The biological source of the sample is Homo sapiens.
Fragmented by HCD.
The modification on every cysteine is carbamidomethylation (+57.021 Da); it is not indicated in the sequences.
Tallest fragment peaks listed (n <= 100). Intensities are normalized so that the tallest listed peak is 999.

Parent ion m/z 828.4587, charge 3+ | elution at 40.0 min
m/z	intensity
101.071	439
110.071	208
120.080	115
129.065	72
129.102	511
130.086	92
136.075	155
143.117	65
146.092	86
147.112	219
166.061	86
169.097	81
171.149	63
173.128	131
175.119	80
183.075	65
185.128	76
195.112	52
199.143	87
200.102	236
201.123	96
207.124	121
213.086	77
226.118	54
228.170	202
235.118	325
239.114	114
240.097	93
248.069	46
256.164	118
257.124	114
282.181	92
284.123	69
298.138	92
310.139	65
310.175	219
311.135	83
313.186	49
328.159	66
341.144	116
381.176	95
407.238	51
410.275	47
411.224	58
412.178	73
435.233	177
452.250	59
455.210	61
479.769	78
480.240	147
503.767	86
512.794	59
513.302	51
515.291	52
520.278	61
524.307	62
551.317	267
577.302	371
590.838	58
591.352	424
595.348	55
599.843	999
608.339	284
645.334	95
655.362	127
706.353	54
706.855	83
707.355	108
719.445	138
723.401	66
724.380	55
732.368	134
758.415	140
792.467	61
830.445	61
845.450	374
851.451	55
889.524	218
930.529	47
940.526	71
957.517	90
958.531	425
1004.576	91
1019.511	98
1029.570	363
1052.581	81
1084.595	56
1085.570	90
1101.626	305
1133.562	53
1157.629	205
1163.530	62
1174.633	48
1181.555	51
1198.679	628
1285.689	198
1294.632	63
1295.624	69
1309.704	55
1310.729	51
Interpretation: SLPHPEALLAQQPPDAVKPAIYK (99%)
Modifications: none; Elemental formula: C115H183N29O32; Theoretical neutral mass: 2482.3584 Da; Precursor neutral mass: 2482.354 Da
Fragment assignments: Q immonium = 101.07; H immonium = 110.07; y1-H2O+ = 129.10; y1-NH3+ = 130.09; Y immonium = 136.08; y1+ = 147.11; int(PA) = 169.10; a2+ = 173.13; int(AL) = 185.13; int(PP) = 195.11; int(AQ) = 200.10; b2+ = 201.12; int(PH-CO) = 207.12; int(PD) = 213.09; int(QP) = 226.12; int(VK) = 228.17; int(PH) = 235.12; int(QQ) = 257.12; int(PAI) = 282.18; int(PDA) = 284.12; int(PEA) = 298.14; int(PPD) = 310.14; y2+ = 310.18; int(LAQ) = 313.19; int(AQQ) = 328.16; int(PPDA) = 381.18; a4+ = 407.24; int(KPAI) = 410.28; int(PEAL) = 411.22; b4+ = 435.23; b9++ = 479.77; b10++ = 515.29; int(PEALL) = 524.31; y10++ = 551.32; y11-H2O++ = 590.84; y5+ = 591.35; int(PEALLA) = 595.35; y11++ = 599.84; int(PPDAVK) = 608.34; int(PHPEAL) = 645.33; y12-NH3++ = 655.36; y6+ = 719.45; b7+ = 732.37; b8+ = 845.45; b9-H2O+ = 940.53; b9+ = 958.53; y9+ = 1004.58; b10+ = 1029.57; y10-NH3+ = 1084.60; y10+ = 1101.63; b11+ = 1157.63; y11+ = 1198.68; b12+ = 1285.69; y12-NH3+ = 1309.70